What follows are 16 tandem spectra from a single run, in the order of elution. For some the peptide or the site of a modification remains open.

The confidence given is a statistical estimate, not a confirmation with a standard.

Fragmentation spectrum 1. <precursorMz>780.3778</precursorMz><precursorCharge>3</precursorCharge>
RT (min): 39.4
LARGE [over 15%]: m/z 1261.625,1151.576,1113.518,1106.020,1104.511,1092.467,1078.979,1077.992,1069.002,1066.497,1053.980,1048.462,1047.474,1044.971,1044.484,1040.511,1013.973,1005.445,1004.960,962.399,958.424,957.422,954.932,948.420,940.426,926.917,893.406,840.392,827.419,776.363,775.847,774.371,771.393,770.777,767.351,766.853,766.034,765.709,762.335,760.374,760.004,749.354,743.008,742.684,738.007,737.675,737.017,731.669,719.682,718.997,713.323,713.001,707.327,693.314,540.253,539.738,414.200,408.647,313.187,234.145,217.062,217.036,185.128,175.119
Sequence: IAQLEEQLDNETKERQAASK with a calcium ion in place of two protons (+37.947 Da); the site is not settled (40%)
Labelled peaks:
ion	m/z
y2 +SK	234.15
y11	1261.63
y16(2+)	957.42
y17(2+) +L	1013.97
y18(2+) +Q	1077.99
y18(3+)	719.00
y19(2+) +A	1113.52
y19(3+)	742.68
b2 +IA	185.13
b3 +Q	313.19
b13(2+)	775.85
y16-18(2+)	948.42
y17-18(2+)	1004.96
y17-17(2+)	1005.45
y18-18(2+)	1069.00
y19-18(2+)	1104.51
b13-18(2+)	766.85
b13-17(2+)	767.35
b18-18(2+)	1044.48
b18-17(2+)	1044.97
precursor-18(3+)	774.37

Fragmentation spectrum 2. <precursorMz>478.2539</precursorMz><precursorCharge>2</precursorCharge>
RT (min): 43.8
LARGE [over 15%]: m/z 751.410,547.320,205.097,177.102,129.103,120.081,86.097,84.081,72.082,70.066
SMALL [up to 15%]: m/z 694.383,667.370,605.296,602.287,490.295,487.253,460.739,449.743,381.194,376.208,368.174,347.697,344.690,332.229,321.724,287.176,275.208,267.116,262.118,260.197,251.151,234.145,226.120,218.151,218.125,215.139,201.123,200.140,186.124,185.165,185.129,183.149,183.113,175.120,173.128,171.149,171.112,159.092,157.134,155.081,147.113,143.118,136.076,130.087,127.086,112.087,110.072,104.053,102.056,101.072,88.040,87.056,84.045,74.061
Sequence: GFGFGGTGKK (99%)
Labelled peaks:
ion	m/z
y1 +K	147.11
y2 +K	275.21
y3 +G	332.23
y5 +GT	490.30
y6 +G	547.32
y7 +F	694.38
y7(2+)	347.70
y8 +G	751.41
y8(2+)	376.21
y9(2+) +F	449.74
b2 +GF	205.10
b3 +G	262.12
y1-18	129.10
y1-17	130.09
a2	177.10
int(GK)	186.12
T immonium	74.06
K-17 immonium	84.08
F immonium	120.08

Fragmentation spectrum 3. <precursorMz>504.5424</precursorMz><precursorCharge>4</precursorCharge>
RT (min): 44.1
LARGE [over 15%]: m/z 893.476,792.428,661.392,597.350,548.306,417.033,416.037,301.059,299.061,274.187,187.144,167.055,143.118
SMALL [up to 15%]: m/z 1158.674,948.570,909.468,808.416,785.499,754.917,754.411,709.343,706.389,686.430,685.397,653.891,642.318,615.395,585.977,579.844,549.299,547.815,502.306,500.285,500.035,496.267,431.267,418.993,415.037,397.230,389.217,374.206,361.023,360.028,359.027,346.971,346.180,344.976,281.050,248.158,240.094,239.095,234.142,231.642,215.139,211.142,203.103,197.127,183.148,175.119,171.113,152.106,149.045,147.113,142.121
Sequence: unassigned

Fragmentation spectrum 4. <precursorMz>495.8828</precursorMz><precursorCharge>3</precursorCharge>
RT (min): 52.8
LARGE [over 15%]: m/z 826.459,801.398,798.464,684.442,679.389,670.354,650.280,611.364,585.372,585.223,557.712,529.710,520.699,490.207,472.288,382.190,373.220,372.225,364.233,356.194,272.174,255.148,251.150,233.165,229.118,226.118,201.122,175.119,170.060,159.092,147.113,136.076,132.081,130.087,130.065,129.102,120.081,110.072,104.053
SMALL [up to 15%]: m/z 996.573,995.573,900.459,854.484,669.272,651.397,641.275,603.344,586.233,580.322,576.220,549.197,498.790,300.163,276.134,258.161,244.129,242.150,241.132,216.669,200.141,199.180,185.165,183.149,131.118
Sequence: WLQPDSYADPQK with a calcium ion in place of two protons (+37.947 Da) (unlocalised) (40%)
Labelled peaks:
ion	m/z
y1 +K	147.11
y3 +PQ	372.23
y4(2+) +D	244.13
y9(2+)	529.71
y11(2+) +LQ	650.28
y1-18	129.10
y1-17	130.09
y9-18(2+)	520.70
y10-17(2+)	585.22
y11-18(2+)	641.28
a2	272.17
precursor-17(3+)	490.21
Y immonium	136.08
W immonium	159.09

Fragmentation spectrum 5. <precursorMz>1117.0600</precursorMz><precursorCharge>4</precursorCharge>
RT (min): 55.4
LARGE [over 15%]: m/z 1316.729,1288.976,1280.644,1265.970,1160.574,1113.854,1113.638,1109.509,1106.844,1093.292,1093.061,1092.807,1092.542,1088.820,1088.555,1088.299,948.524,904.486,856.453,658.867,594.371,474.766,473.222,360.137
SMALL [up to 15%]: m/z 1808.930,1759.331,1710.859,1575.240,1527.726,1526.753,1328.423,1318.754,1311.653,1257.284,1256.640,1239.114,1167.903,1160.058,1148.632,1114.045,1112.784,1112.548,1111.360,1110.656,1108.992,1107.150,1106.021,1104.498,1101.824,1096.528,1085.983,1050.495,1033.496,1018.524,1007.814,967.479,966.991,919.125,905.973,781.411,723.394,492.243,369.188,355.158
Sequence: TEELKPQVEEKHLEELEEKSAT[+79.9663]PPPAEPASLPQEPPKPR (65%) / TEELKPQVEEKHLEELEEKS[+79.9663]ATPPPAEPASLPQEPPKPR (20%)
Same sequence; the site is what is uncertain.
Labelled peaks for the leading candidate:
ion	m/z
y5	594.37
y8 +PQE	948.52
y8(2+)	474.77
y10 +SL	1148.63
y12 +PA	1316.73
y12(2+)	658.87
y13(2+) +E	723.39
y17(2+)	904.49
y33(3+)	1256.64
y34(3+) +P	1288.98
b3 +TEE	360.14
b4 +L	473.22
b11	1311.65
b13(2+) +HL	781.41
b16(2+) +EEL	966.99
b21(2+)	1239.11
b23(3+) +T[+79.9663]P	919.13
b27(2+)	1575.24
b27(3+)	1050.50
b31(2+)	1759.33
b22-98(2+)	1280.64
precursor-18(4+)	1112.55
precursor-17(4+)	1112.78
int(PQE)	355.16
int(PPPAE)	492.24

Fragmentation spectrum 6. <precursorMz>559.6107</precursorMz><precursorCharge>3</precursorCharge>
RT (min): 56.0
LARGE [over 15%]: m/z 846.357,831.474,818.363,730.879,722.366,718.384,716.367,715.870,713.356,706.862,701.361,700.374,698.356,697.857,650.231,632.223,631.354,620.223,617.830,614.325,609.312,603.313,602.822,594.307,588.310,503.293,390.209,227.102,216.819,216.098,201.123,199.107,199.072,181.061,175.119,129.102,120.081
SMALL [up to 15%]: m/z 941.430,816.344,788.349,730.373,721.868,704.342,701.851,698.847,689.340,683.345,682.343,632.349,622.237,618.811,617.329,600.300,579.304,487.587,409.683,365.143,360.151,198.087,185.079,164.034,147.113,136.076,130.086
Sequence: SQPEPSPVLSQLSQR with an aluminium ion in place of three protons (+23.958 Da) (unlocalised) (90%)
Labelled peaks:
ion	m/z
y1 +R	175.12
y3 +SQ	390.21
y4 +L	503.29
y5 +Q	631.35
y6 +S	718.38
y7 +L	831.47
b2 +SQ	216.10
b6	650.23
b8 +PV	846.36
y5-17	614.33
y6-18	700.37
y6-17	701.36
y13-18(2+)	722.37
b2-18	198.09
b2-17	199.07
b6-18	632.22
b9-18	941.43
a6	622.24
a8	818.36

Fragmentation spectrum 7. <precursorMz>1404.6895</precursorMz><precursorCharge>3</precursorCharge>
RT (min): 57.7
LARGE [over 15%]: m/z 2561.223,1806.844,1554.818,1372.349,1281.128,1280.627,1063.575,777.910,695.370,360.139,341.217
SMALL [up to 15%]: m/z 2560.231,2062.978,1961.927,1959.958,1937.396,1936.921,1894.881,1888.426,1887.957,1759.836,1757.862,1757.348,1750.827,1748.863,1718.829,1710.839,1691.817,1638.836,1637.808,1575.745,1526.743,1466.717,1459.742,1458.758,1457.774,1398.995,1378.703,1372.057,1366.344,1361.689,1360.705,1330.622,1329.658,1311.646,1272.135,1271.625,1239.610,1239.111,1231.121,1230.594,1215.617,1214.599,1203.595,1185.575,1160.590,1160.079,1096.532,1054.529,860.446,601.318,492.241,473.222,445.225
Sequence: TEELKPQVEEKHLEELEEKSAT[+79.9663]PPPAEPASLPQEPPK (75%) / TEELKPQVEEKHLEELEEKS[+79.9663]ATPPPAEPASLPQEPPK (10%)
Same sequence; the site is what is uncertain.
Labelled peaks for the leading candidate:
ion	m/z
y3 +PPK	341.22
y6 +PQE	695.37
y10	1063.58
y13 +PAE	1360.71
y14 +P	1457.77
y15 +P	1554.82
y15(2+)	777.91
y17 +AT[+79.9663]	1806.84
y31(2+)	1757.86
b3 +TEE	360.14
b4 +L	473.22
b5 +K	601.32
b9	1054.53
b19(2+)	1160.08
b20(2+) +S	1203.60
b21(2+) +A	1239.11
y16-17	1718.83
y31-18(2+)	1748.86
b21-17(2+)	1230.59
b22-98	2560.23
b22-98(2+)	1280.63
b25-17(2+)	1466.72
b31-17(2+)	1750.83
a4	445.23
precursor-17(3+)	1399.00
int(PPPAE)	492.24
b19(2+) 13C	1160.59
b21(2+) 13C	1239.61
b22-98(2+) 13C	1281.13
b22-98 13C	2561.22

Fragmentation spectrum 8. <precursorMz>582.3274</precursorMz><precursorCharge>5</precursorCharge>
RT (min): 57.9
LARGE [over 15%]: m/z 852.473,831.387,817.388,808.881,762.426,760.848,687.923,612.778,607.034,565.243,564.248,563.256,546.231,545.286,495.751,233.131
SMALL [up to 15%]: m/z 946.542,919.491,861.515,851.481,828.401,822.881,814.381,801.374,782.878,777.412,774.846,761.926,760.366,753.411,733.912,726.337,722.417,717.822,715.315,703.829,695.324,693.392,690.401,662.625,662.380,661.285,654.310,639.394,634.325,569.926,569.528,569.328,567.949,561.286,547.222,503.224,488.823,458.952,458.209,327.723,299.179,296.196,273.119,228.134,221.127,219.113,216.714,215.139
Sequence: MISGRPAM[+15.9949]DIPPIHPGMIPPKPLIRR selected as M+1 (60%) / M[+15.9949]ISGRPAMDIPPIHPGMIPPKPLIRR selected as M+1 (20%)
Same sequence; the site is what is uncertain.
Labelled peaks for the leading candidate:
ion	m/z
y5(2+)	327.72
y8(2+) +PPK	488.82
y11(2+) +GMI	639.39
y12(2+) +P	687.92
y12(3+)	458.95
y15(2+) +PIH	861.52
y16(3+) +P	607.03
b5	545.29
precursor-64(5+)	569.33
precursor-64(5+) 13C	569.53

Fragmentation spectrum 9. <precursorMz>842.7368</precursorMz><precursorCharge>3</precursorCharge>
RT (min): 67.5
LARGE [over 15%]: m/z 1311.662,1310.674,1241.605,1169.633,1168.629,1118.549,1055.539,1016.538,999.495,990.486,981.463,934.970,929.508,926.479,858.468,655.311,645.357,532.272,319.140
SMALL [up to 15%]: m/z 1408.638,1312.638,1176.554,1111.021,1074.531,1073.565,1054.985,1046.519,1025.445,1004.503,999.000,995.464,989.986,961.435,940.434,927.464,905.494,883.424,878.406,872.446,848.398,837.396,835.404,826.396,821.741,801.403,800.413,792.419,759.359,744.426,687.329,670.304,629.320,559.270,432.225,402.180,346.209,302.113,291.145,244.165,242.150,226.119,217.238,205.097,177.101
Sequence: NGFIQSLKDDPS[+79.9663]QSANVLGEAQK (95%)
Labelled peaks:
ion	m/z
y3 +AQK	346.21
y5 +GE	532.27
y6 +L	645.36
y7 +V	744.43
y8 +N	858.47
y9 +A	929.51
y10 +S	1016.54
y13 +PS[+79.9663]Q	1408.64
b3 +NGF	319.14
b4 +I	432.23
b10	1118.55
y13-98	1310.67
y18-98(2+)	934.97
y19-98(2+)	999.00
y20-98(2+)	1055.54
b3-17	302.11
a3	291.15
int(GF-28)	177.10
int(GF)	205.10
int(IQ)	242.15
y19-98(2+) 13C	999.50

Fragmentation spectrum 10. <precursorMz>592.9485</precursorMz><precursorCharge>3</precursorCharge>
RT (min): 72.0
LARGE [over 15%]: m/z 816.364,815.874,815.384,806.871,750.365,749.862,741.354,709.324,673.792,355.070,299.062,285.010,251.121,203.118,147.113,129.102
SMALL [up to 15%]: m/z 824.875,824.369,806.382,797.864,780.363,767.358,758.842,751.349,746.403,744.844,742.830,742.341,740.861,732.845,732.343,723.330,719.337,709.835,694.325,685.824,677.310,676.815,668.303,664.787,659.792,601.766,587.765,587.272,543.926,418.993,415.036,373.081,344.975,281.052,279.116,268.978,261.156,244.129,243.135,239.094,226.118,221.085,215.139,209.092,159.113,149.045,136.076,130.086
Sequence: FMQTFVLAPEGSVANK + a calcium ion in place of two protons (+37.947 Da) (site open) (40%)
Labelled peaks:
ion	m/z
y1 +K	147.11
y2 +N	261.16
y14(2+)	749.86
y15(2+) +M	815.38
y15(3+)	543.93
b2 +FM	279.12
y1-18	129.10
y1-17	130.09
y2-17	244.13
y14-18(2+)	740.86
y14-17(2+)	741.35
y15-18(2+)	806.38
y15-17(2+)	806.87
a2	251.12
precursor-17(3+)	587.27
y14(2+) 13C	750.37

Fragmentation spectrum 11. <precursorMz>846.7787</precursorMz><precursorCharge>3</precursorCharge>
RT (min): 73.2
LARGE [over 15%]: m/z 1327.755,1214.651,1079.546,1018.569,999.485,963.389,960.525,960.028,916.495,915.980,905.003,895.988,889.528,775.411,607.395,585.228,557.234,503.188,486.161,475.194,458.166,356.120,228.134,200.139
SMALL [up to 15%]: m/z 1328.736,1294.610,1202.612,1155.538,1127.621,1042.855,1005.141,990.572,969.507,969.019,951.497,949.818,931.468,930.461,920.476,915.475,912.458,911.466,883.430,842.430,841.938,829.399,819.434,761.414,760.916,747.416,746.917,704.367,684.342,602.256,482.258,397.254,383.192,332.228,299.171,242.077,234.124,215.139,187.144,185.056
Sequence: SN[-17.0265]GNFVQPGDLVLSHTPGQPLHIK (65%) / SNGN[-17.0265]FVQPGDLVLSHTPGQPLHIK (5%)
Same sequence; the site is what is uncertain.
Labelled peaks for the leading candidate:
ion	m/z
y3 +HIK	397.25
y5 +PL	607.40
y8 +PGQ	889.53
y9 +T	990.57
y10 +H	1127.62
y11 +S	1214.65
y12 +L	1327.76
y17(2+)	905.00
y18(2+) +Q	969.02
y19(2+) +V	1018.57
b2 +SN[-17.0265]	185.06
b3 +G	242.08
b4 +N	356.12
b5 +F	503.19
b6 +V	602.26
y17-18(2+)	895.99
y18-18(2+)	960.03
y18-17(2+)	960.53
b5-17	486.16
b6-17	585.23
a5	475.19
int(VQ-28)	200.14
int(VQ)	228.13
int(PGDL)	383.19
int(PGDLV)	482.26

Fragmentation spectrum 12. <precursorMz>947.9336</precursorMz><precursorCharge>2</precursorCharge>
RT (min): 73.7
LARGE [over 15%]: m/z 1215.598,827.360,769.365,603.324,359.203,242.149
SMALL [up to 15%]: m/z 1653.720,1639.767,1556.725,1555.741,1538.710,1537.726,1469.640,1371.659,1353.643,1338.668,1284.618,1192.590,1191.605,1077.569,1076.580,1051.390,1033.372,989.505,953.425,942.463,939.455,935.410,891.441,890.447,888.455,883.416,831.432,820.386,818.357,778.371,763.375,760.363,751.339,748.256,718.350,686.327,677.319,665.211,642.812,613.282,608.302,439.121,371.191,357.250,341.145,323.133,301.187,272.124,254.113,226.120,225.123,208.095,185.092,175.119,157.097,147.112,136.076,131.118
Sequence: LQPSSS[+79.9663]PETGLDPFPSR (98%)
Labelled peaks:
ion	m/z
y1 +R	175.12
y3 +PS	359.20
y5 +PF	603.32
y6 +D	718.35
y7 +L	831.43
y8 +G	888.46
y9 +T	989.51
y11 +PE	1215.60
y11(2+)	608.30
y13 +SS[+79.9663]	1469.64
y15 +PS	1653.72
y15(2+)	827.36
b2 +LQ	242.15
y12-98	1284.62
y12-98(2+)	642.81
y13-98	1371.66
y13-98(2+)	686.33
y15-98	1555.74
y15-98(2+)	778.37
y15-18(2+)	818.36
b2-17	225.12
int(PS-28)	157.10
int(PS)	185.09
int(QP)	226.12
int(PSS-18)	254.11
int(PSS)	272.12
int(PSSS[+79.9663])	439.12
int(PETGLD)	613.28

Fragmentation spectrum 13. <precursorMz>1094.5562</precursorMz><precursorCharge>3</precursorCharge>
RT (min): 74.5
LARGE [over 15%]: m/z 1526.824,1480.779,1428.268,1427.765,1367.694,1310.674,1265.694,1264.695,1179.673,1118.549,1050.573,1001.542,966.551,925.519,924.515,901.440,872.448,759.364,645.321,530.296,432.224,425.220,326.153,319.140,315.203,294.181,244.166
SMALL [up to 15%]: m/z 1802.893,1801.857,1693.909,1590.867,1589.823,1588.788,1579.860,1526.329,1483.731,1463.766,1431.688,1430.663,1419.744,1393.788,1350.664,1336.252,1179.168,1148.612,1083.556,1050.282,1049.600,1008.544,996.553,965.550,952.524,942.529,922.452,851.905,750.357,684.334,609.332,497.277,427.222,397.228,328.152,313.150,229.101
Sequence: NGFIQSLKDDPSQSANVLGE[-18.0106]AQKLNDSQAPK (55%)
Labelled peaks:
ion	m/z
y2 +PK	244.17
y3 +A	315.20
y5 +SQ	530.30
y6 +D	645.32
y7 +N	759.36
y8 +L	872.45
y12	1310.67
y13 +G	1367.69
y14 +L	1480.78
y15 +V	1579.86
b3 +NGF	319.14
b4 +I	432.22
b10	1118.55
b16(2+)	851.91
b17 +V	1801.86
b17(2+)	901.44
y13-17	1350.66
b14-18(2+)	750.36
int(PSQ)	313.15

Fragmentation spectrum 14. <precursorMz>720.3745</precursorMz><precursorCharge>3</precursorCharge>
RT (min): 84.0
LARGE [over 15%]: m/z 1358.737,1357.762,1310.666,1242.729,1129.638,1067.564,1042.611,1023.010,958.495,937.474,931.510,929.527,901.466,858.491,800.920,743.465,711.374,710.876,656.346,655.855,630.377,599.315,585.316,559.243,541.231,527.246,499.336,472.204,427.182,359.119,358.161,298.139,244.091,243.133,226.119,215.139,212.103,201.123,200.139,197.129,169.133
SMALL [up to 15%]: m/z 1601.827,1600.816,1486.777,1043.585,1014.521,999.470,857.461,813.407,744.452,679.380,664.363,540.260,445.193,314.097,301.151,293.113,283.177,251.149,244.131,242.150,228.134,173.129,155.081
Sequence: IEDSINEDLSLADLMPRVK selected as M+1 (99%)
Labelled peaks:
ion	m/z
y4	499.34
y5 +M	630.38
y6 +L	743.47
y7 +D	858.49
y8 +A	929.53
y9 +L	1042.61
y10 +S	1129.64
y11 +L	1242.73
y12 +D	1357.76
y12(2+)	679.38
y13 +E	1486.78
y14 +N	1600.82
y14(2+)	800.92
y15(2+) +I	857.46
y17(2+) +DS	958.50
y18(2+) +E	1023.01
b2 +IE	243.13
b3 +D	358.16
b4 +S	445.19
y18-17(2+)	1014.52
b4-18	427.18
b5-18	540.26
a2	215.14
int(SI-28)	173.13
int(IN-28)	200.14
int(SI)	201.12
int(IN)	228.13
int(NE)	244.09
int(NED)	359.12
int(INED)	472.20
y14 13C	1601.83

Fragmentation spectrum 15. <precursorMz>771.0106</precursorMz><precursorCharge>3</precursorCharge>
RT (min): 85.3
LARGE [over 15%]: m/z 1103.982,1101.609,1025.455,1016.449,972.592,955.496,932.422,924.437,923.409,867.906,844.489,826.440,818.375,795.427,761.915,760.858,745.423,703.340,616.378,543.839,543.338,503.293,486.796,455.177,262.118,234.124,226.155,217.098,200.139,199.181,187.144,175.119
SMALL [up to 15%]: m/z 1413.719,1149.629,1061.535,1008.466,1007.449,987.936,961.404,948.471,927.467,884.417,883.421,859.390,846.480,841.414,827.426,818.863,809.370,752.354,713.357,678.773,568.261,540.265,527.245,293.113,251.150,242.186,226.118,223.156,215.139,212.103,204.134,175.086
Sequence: NFGEEVDDGNLKELFSQFGK and a calcium ion in place of two protons (+37.947 Da), position not fixed by the fragments (40%)
Labelled peaks:
ion	m/z
y2 +GK	204.13
y6	713.36
y7 +L	826.44
y8 +E	955.50
y13(2+)	760.86
y14(2+) +D	818.38
y15(2+) +V	867.91
y16(2+) +E	932.42
y18(2+) +GE	1025.46
b2 +NF	262.12
b12(2+)	678.77
y13-17(2+)	752.35
y14-18(2+)	809.37
y15-17(2+)	859.39
y16-18(2+)	923.41
y17-18(2+)	987.94
y18-18(2+)	1016.45
a2	234.12

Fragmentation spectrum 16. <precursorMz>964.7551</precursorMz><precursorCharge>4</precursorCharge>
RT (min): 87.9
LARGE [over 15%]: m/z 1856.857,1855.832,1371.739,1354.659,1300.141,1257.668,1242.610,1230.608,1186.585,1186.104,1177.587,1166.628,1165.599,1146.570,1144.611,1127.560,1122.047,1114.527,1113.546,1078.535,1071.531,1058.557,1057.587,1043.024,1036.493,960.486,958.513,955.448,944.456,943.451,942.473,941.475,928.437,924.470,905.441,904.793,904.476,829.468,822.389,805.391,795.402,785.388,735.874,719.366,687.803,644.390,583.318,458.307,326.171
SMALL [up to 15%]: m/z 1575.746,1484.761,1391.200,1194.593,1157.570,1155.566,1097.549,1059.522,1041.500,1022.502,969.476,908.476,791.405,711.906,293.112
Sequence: DSSRHVILGTQQFKPNEFASQINLSVENAWGILR selected as M+1 (90%)
Labelled peaks:
ion	m/z
y4	458.31
y5 +W	644.39
y7 +NA	829.47
y8 +E	958.51
y9 +V	1057.59
y10 +S	1144.61
y12 +NL	1371.74
y28(3+)	1058.56
b7	795.40
b17(2+)	969.48
b18(2+) +F	1043.02
b19(2+) +A	1078.54
b19(3+)	719.37
b20(2+) +S	1122.05
b21(2+) +Q	1186.10
b24(3+) +INL	904.48
y8-17	941.48
b11-17	1177.59
b17-18(2+)	960.49
b20-17(2+)	1113.55
b25-17(2+)	1391.20
y8-17 13C	942.47

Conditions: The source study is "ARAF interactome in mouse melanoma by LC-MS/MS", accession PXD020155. The sample derives from Mus musculus. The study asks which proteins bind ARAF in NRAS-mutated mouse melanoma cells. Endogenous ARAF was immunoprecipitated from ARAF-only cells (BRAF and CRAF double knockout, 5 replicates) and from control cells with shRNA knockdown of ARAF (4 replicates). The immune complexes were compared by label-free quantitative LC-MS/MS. Experimental condition: strain: NRAS-mutated mouse melanoma cells; material: cultured melanoma cells; medium: HAM F-12 with 10% fetal bovine serum; extract: anti-ARAF immunoprecipitation, on-bead tryptic digest. Digestion: trypsin. Fragmentation: HCD; instrument: Q Exactive HF-X.